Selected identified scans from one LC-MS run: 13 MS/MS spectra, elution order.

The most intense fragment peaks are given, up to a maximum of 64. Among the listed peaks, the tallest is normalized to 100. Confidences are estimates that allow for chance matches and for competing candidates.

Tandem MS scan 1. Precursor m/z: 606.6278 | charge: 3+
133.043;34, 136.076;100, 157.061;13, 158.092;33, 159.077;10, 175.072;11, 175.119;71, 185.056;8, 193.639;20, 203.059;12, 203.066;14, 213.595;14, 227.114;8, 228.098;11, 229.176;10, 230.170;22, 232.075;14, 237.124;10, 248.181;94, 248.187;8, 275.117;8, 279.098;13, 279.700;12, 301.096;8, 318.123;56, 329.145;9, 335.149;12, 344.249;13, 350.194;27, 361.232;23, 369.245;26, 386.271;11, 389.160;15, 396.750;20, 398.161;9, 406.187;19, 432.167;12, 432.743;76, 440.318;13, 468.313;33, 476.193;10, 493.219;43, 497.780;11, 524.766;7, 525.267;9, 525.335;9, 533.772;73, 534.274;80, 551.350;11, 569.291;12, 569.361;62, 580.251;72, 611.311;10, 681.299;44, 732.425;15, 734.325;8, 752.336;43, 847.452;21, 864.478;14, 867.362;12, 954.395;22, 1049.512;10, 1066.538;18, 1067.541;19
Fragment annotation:
y1 +R	175.119
y2 +C[Carbamidomethyl]	335.149
y3 +A	406.187
y4 +S	493.219
y5 +S	580.251
y6 +T	681.299
y7 +A	752.336
y8 +D	867.362
y9 +S	954.395
b1 +[TMT6plex]-R	386.271
b1²⁺	193.639
b5	864.478
b5²⁺	432.743
b7 +SD	1066.538
b7²⁺	533.772
b8²⁺ +A	569.291
y1-NH3	158.092
y2-NH3	318.123
y3-NH3	389.160
y4-NH3	476.193
y7-H2O	734.325
b2-NH3	468.313
b3-NH3	569.361
b4-NH3	732.425
b5-NH3	847.452
b7-NH3	1049.512
b7-H2O²⁺	524.766
int SS-H2O	157.061
int SA	159.077
int SS	175.072
int DS-H2O	185.056
int DS	203.066
int AC[Carbamidomethyl]	232.075
int YD	279.098
imm(C(cam))	133.043
imm(Y)	136.076
cleaved tag	230.170
b7-H2O²⁺ iso1	525.267
b7²⁺ iso1	534.274
b7 iso1	1067.541
What it could be:
* [TMT6plex]-RVTYDSDATSSAC[Carbamidomethyl]R | 99%
Calculated monoisotopic mass: 1816.8577 Da | Matched intensity: 75%

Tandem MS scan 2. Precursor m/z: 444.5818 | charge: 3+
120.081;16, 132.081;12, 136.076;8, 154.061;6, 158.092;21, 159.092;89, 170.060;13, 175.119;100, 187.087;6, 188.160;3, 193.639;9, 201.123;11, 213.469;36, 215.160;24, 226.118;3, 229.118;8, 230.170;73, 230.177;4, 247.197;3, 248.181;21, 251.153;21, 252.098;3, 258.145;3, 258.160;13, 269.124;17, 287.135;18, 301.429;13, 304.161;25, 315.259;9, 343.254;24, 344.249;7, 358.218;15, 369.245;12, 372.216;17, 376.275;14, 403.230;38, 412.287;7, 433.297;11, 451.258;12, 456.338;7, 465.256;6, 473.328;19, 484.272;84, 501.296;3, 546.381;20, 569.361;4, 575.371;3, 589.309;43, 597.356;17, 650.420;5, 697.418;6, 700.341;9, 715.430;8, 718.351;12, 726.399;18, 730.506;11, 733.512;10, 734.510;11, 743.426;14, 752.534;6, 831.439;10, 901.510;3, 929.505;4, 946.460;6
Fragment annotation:
y1 +R	175.119
y2 +E	304.161
y3 +V	403.230
y4 +W	589.309
y5 +E	718.351
y6 +L	831.439
y7 +D	946.460
b1²⁺ +[TMT6plex]-R	193.639
b2 +D	501.296
b2²⁺	251.153
b4 +LE	743.426
b4²⁺	372.216
b5 +W	929.505
b5²⁺	465.256
y1-NH3	158.092
y2-NH3	287.135
y5-H2O	700.341
b2-NH3	484.272
b3-NH3	597.356
b4-NH3	726.399
a4	715.430
a5	901.510
int DL-CO	201.123
int DL	229.118
imm(W)	159.092
cleaved tag	230.170
What it could be:
* [TMT6plex]-RDLEWVER | 99%
Calculated monoisotopic mass: 1330.7196 Da | Matched intensity: 62%

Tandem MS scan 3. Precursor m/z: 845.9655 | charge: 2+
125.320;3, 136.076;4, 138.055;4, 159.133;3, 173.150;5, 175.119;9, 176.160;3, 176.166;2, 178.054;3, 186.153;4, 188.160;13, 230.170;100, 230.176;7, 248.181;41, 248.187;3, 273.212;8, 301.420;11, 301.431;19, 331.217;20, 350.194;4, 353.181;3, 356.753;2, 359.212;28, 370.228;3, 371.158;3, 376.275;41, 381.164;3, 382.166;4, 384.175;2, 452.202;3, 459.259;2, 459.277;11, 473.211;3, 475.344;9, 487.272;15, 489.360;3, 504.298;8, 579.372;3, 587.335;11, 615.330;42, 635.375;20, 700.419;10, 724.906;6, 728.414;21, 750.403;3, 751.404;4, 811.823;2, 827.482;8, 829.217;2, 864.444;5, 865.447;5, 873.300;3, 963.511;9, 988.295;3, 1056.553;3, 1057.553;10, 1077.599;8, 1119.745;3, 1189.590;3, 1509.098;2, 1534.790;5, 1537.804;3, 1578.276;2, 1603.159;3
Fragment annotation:
y1 +K[TMT6plex]	376.275
y2 +V	475.344
y3 +C[Carbamidomethyl]	635.375
y4 +D	750.403
y5 +N	864.444
y6 +V	963.511
b1 +[TMT6plex]-E	359.212
b2 +Q	487.272
b3 +Q	615.330
b4 +L	728.414
b5 +V	827.482
b7 +ND	1056.553
a1	331.217
a2	459.277
a3	587.335
a4	700.419
cleaved tag	230.170
y5 iso1	865.447
What it could be:
* [TMT6plex]-EQQLVNDC[Carbamidomethyl]VK[TMT6plex] | 99%
Calculated monoisotopic mass: 1689.9126 Da | Matched intensity: 59%

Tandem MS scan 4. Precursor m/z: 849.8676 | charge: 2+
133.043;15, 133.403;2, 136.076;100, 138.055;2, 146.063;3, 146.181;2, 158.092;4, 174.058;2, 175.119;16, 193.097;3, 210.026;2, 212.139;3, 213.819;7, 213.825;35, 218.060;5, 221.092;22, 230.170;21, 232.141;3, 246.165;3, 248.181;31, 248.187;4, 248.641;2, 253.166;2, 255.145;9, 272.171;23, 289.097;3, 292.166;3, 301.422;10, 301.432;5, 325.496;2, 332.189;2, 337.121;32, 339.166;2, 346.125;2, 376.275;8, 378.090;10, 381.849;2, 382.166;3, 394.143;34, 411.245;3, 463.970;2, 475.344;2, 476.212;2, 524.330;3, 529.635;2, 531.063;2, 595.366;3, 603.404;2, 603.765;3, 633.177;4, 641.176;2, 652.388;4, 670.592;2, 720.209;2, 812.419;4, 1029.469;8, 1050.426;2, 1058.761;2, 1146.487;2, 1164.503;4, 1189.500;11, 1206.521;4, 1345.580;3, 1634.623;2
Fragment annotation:
y1 +R	175.119
y2 +P	272.171
y10	1206.521
y10²⁺	603.765
b1 +[Acetyl]-M	174.058
b2 +Y	337.121
b3 +G	394.143
y1-NH3	158.092
y2-NH3	255.145
y3-NH3	411.245
y4-NH3	524.330
y5-NH3	595.366
y6-NH3	652.388
y7-NH3	812.419
y9-NH3	1029.469
y10-NH3	1189.500
y12-NH3	1345.580
a1	146.063
int YG-CO	193.097
int C[Carbamidomethyl]G	218.060
int YG	221.092
int C[Carbamidomethyl]GA	289.097
int C[Carbamidomethyl]GC[Carbamidomethyl]	378.090
imm(C(cam))	133.043
imm(Y)	136.076
What it could be:
* [Acetyl]-MYGVC[Carbamidomethyl]GC[Carbamidomethyl]C[Carbamidomethyl]GALRPR | 90%
Calculated monoisotopic mass: 1697.7259 Da | Matched intensity: 63%

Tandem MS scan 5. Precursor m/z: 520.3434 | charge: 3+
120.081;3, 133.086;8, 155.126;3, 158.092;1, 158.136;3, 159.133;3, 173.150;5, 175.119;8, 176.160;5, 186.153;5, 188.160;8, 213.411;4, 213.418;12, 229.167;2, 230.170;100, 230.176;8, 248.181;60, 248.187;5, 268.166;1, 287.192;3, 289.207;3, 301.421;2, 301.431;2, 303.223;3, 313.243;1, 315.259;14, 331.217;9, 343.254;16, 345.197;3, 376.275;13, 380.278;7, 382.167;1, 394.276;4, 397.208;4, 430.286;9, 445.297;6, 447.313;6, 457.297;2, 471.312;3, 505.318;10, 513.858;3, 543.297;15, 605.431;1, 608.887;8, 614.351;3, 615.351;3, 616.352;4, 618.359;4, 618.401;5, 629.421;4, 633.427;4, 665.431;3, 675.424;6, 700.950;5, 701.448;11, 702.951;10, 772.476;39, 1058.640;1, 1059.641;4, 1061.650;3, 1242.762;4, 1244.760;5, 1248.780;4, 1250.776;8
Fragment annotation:
y1 +K[TMT6plex]	376.275
y2 +E	505.318
y3 +L	618.401
y4 +G	675.424
y5 +P	772.476
y7²⁺ +SK[TMT6plex]	608.887
b1 +[TMT6plex]-I	343.254
b2 +S	430.286
b3²⁺ +K[TMT6plex]	394.276
b5²⁺ +PG	471.312
a1	315.259
int PGL	268.166
int PGLE	397.208
cleaved tag	230.170
What it could be:
* [TMT6plex]-ISK[TMT6plex]PGLEK[TMT6plex] | 99%
Calculated monoisotopic mass: 1558.0063 Da | Matched intensity: 44%

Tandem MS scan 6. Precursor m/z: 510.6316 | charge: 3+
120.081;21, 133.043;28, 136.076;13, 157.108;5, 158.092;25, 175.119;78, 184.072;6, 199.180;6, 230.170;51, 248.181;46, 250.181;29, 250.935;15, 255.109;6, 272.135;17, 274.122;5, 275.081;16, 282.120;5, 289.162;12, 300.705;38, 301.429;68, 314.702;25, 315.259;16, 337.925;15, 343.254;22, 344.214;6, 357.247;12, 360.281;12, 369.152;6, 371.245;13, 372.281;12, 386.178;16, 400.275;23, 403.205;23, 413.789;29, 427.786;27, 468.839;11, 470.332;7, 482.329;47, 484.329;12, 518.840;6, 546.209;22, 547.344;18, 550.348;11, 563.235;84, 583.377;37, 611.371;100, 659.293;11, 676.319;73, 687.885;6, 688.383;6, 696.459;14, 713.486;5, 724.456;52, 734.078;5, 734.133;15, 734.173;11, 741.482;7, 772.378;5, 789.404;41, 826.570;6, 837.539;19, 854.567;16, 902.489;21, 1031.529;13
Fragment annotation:
y1 +R	175.119
y2 +N	289.162
y3 +N	403.205
y4 +C[Carbamidomethyl]	563.235
y4²⁺	282.120
y5 +L	676.319
y6 +L	789.404
y7 +L	902.489
y8 +E	1031.529
b1 +[TMT6plex]-L	343.254
b2²⁺ +R	250.181
b3²⁺ +E	314.702
b4 +L	741.482
b4²⁺	371.245
b5 +L	854.567
b5²⁺	427.786
b6²⁺ +L	484.329
y1-H2O	157.108
y1-NH3	158.092
y2-NH3	272.135
y3-NH3	386.178
y4-NH3	546.209
y5-NH3	659.293
y6-NH3	772.378
b2-NH3	482.329
b3-NH3	611.371
b4-NH3	724.456
b5-NH3	837.539
a1	315.259
a4	713.486
a5	826.570
int LC[Carbamidomethyl]	274.122
int C[Carbamidomethyl]N	275.081
imm(C(cam))	133.043
cleaved tag	230.170
What it could be:
* [TMT6plex]-LRELLLC[Carbamidomethyl]NNR | 99%
Calculated monoisotopic mass: 1528.8711 Da | Matched intensity: 66%

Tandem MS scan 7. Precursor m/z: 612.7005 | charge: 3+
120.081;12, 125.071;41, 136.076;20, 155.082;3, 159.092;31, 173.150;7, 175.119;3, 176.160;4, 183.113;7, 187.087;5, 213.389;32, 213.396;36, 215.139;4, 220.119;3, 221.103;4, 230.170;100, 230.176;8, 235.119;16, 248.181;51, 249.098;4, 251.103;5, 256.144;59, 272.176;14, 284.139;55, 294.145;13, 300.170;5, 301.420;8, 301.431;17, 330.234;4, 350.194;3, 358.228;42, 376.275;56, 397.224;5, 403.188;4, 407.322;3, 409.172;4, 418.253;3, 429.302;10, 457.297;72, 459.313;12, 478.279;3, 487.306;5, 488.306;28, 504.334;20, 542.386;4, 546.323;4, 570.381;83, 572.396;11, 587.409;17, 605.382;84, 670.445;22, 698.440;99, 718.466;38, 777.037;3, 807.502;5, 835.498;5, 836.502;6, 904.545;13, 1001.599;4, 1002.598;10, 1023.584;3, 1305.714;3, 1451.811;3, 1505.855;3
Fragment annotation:
y1 +K[TMT6plex]	376.275
y2 +Q	504.334
y3 +T	605.382
y4 +I	718.466
y5 +W	904.545
y6 +P	1001.599
b1 +[TMT6plex]-Q	358.228
b2 +V	457.297
b3 +L	570.381
b4 +Q	698.440
b5 +H	835.498
b5²⁺	418.253
y2-NH3	487.306
a1	330.234
a2	429.302
a3	542.386
a4	670.445
a5	807.502
int IT	215.139
int HP	235.119
int PW-CO	256.144
int WI-CO	272.176
int PW	284.139
int WI	300.170
int PWI	397.224
int VLQH	478.279
imm(W)	159.092
cleaved tag	230.170
What it could be:
* [TMT6plex]-QVLQHPWITQK[TMT6plex] | 99%
Calculated monoisotopic mass: 1835.0823 Da | Matched intensity: 68%

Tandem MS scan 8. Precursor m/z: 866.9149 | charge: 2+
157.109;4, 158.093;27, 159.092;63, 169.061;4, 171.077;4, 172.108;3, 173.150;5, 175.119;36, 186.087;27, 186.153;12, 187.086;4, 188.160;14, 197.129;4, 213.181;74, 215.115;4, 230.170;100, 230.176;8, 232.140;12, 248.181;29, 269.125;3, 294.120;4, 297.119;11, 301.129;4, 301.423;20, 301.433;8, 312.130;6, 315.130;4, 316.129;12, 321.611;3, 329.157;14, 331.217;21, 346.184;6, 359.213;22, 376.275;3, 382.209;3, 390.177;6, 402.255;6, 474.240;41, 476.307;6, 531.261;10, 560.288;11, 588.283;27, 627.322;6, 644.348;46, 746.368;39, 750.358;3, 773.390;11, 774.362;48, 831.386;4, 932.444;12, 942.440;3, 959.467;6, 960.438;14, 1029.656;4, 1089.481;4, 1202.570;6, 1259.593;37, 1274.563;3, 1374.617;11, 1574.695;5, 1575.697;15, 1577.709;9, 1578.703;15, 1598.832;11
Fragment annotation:
y1 +R	175.119
y2 +G	232.140
y3 +N	346.184
y6 +GQI	644.348
y7 +E	773.390
y8 +W	959.467
y10 +GW	1202.570
y11 +G	1259.593
y12 +D	1374.617
b1 +[TMT6plex]-E	359.213
b2 +D	474.240
b3 +G	531.261
b4 +G	588.283
b5 +W	774.362
b6 +W	960.438
b7 +E	1089.481
b9 +GQ	1274.563
y1-H2O	157.109
y1-NH3	158.093
y2-NH3	215.115
y3-NH3	329.157
y6-NH3	627.322
b6-H2O	942.440
a1	331.217
a4	560.288
a5	746.368
a6	932.444
int GQ	186.087
int EGQ-H2O	297.119
int GGW	301.129
int EGQ	315.130
int WE	316.129
imm(W)	159.092
cleaved tag	230.170
What it could be:
* [TMT6plex]-EDGGWWEGQINGR | 99%
Calculated monoisotopic mass: 1731.8168 Da | Matched intensity: 70%

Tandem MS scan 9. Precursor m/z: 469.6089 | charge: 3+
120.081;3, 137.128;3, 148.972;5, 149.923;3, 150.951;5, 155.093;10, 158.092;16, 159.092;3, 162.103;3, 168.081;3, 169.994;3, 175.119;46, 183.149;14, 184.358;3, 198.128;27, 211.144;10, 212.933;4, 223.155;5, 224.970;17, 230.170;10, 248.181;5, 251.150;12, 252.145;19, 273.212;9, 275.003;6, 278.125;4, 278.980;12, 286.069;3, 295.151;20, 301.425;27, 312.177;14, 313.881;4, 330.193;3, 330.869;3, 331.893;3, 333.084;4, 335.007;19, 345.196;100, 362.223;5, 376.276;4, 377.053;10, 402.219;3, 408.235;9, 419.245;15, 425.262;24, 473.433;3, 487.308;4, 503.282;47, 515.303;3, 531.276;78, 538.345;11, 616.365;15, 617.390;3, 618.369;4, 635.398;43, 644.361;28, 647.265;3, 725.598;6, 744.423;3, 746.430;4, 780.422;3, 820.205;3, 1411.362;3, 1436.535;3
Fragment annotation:
y1 +R	175.119
y2 +H	312.177
y3 +L	425.262
y4 +L	538.345
y5 +P	635.398
b1 +[TMT6plex]-D	345.196
b2 +W	531.276
b3 +L	644.361
y1-NH3	158.092
y2-NH3	295.151
y3-NH3	408.235
y5-NH3	618.369
y6-NH3	746.430
a2	503.282
a3	616.365
int PL-CO	183.149
int PL	211.144
int LH-CO	223.155
int LH	251.150
imm(W)	159.092
cleaved tag	230.170
What it could be:
* [TMT6plex]-DWLQPLLHR | 99%
Calculated monoisotopic mass: 1405.8033 Da | Matched intensity: 65%

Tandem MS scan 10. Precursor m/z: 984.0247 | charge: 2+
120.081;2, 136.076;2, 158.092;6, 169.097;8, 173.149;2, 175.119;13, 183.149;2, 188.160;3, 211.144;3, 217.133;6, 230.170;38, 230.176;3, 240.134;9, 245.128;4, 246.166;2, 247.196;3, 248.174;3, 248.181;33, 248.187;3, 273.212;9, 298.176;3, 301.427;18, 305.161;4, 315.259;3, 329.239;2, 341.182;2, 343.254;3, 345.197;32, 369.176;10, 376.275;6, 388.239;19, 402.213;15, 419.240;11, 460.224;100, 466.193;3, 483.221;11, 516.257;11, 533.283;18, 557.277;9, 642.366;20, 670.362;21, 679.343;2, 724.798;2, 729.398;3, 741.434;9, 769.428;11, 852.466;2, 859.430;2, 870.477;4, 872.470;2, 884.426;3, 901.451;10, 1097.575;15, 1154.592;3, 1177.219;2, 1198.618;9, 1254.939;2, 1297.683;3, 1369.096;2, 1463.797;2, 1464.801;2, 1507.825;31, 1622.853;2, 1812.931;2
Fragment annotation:
y1 +R	175.119
y3 +PF	419.240
y4 +N	533.283
y8	901.451
y10 +PV	1097.575
y11 +T	1198.618
y12 +V	1297.683
y14 +PL	1507.825
y15 +D	1622.853
b1 +[TMT6plex]-D	345.197
b2 +D	460.224
b3 +P	557.277
b4 +L	670.362
b5 +V	769.428
b6 +T	870.477
y1-NH3	158.092
y2-NH3	305.161
y3-NH3	402.213
y4-NH3	516.257
y8-NH3	884.426
b6-H2O	852.466
a4	642.366
a5	741.434
int PA	169.097
int PL-CO	183.149
int PL	211.144
int PF-CO	217.133
int PAA	240.134
int PF	245.128
int VTP	298.176
int PAAE	369.176
int PAAEN	483.221
imm(F)	120.081
cleaved tag	230.170
What it could be:
* [TMT6plex]-DDPLVTPVPAAENPFR | 99%
Calculated monoisotopic mass: 1966.0363 Da | Matched intensity: 76%

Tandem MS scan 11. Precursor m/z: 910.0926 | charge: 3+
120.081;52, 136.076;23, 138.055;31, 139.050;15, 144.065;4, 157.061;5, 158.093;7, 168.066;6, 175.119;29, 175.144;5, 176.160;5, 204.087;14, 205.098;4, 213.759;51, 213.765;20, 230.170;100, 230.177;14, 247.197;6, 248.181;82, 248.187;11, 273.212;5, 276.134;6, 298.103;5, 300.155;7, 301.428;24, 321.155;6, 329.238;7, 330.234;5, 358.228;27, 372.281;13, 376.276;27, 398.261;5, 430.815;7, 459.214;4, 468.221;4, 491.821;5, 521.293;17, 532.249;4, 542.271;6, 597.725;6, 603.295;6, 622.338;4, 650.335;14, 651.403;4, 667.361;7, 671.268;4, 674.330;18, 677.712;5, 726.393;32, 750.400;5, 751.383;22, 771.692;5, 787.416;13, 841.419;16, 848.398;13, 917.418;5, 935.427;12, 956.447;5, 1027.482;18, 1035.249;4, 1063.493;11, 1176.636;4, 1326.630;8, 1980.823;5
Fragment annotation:
y1 +R	175.119
y4 +GFY	542.271
y6 +LA	726.393
y7 +D	841.419
y8 +D	956.447
y9 +A	1027.482
y12 +GEL	1326.630
b1 +[TMT6plex]-Q	358.228
b2 +Y	521.293
b3 +E	650.335
y1-NH3	158.093
y2-NH3	321.155
y3-NH3	468.221
b5-CH4SO	848.398
b6-CH4SO	935.427
b7-CH4SO	1063.493
a1	330.234
a3	622.338
int AGF	276.134
int GEL	300.155
imm(F)	120.081
imm(Y)	136.076
cleaved tag	230.170
What it could be:
* [TMT6plex]-QYEM[Oxidation]DSQFQGELADDLAGFYR | 90%
Calculated monoisotopic mass: 2727.2326 Da | Matched intensity: 46%

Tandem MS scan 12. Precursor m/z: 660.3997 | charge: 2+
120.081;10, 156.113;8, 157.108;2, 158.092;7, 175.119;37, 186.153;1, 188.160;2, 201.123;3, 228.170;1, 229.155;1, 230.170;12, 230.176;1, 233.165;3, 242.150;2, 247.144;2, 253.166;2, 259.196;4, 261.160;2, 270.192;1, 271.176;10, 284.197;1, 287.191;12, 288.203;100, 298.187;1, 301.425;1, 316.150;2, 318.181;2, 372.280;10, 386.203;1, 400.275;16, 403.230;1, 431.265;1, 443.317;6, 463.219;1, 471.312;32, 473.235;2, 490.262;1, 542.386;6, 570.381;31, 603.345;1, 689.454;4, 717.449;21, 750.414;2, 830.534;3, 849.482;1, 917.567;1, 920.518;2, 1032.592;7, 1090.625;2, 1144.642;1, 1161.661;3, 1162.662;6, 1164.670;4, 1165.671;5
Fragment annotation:
y1 +R	175.119
y2 +I	288.203
y3 +D	403.230
y4 +S	490.262
y5 +I	603.345
y6 +F	750.414
y7 +V	849.482
y8 +A	920.518
b1 +[TMT6plex]-G	287.191
b2 +L	400.275
b3 +A	471.312
b4 +V	570.381
b5 +F	717.449
b6 +I	830.534
b7 +S	917.567
b8 +D	1032.592
y1-H2O	157.108
y1-NH3	158.092
y2-H2O	270.192
y2-NH3	271.176
y3-NH3	386.203
y4-NH3	473.235
a1	259.196
a2	372.280
a3	443.317
a4	542.386
a5	689.454
int IS	201.123
int FI-CO	233.165
int VF	247.144
int FI	261.160
int LAV	284.197
int ISD	316.150
int AVF	318.181
int LAVF	431.265
int FISD	463.219
imm(F)	120.081
cleaved tag	230.170
What it could be:
* [TMT6plex]-GLAVFISDIR | 99%
Calculated monoisotopic mass: 1318.7812 Da | Matched intensity: 90%

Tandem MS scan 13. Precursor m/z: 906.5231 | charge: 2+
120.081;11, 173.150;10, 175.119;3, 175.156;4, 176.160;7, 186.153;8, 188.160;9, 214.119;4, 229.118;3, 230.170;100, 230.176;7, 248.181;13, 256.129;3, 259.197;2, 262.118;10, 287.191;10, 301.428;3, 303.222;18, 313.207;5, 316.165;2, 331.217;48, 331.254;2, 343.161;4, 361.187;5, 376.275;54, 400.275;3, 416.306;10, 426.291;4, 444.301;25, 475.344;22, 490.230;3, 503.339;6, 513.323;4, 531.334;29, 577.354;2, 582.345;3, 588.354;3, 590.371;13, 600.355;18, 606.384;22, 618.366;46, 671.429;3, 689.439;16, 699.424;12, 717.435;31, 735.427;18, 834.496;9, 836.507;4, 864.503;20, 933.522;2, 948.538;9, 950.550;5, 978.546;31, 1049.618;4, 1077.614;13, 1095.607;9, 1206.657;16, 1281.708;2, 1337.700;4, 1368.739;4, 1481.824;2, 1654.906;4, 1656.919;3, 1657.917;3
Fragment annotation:
y1 +K[TMT6plex]	376.275
y2 +V	475.344
y3 +M	606.384
y4 +E	735.427
y5 +V	834.496
y6 +N	948.538
y7 +F	1095.607
y9 +SV	1281.708
y10 +S	1368.739
y11 +L	1481.824
b1 +[TMT6plex]-T	331.217
b2 +L	444.301
b3 +S	531.334
b4 +S	618.366
b5 +V	717.435
b6 +F	864.503
b7 +N	978.546
b8 +V	1077.614
b9 +E	1206.657
b10 +M	1337.700
b2-H2O	426.291
b3-H2O	513.323
b4-H2O	600.355
b5-H2O	699.424
a1	303.222
a2	416.306
a3	503.339
a4	590.371
a5	689.439
a6	836.507
a7	950.550
a8	1049.618
int NV	214.119
int VE	229.118
int FN	262.118
int NVE	343.161
int VFN	361.187
int FNVE	490.230
imm(F)	120.081
cleaved tag	230.170
What it could be:
* [TMT6plex]-TLSSVFNVEMVK[TMT6plex] | 99%
Calculated monoisotopic mass: 1811.0269 Da | Matched intensity: 85%

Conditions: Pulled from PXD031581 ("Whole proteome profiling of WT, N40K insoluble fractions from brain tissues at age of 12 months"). Source species: Mus musculus. Insoluble proteome of hippocampus from 12-month-old wild-type and N40K transgenic mice (splicing-related Alzheimer's disease model) was profiled to find protein changes in insoluble fractions. Samples were TMT-multiplexed and fractionated by basic pH reverse-phase chromatography before LC-MS/MS. Sample details: run type: fraction series; material: hippocampus; time: 12 months of age; extract: RIPA-insoluble fraction (8 M urea, 2% SDS); tmt mix: wild type and N40K transgenic; fraction: 30. The peptides come from proteins digested with trypsin. The mass spectrometer used was Q Exactive HF, with HCD as the fragmentation method.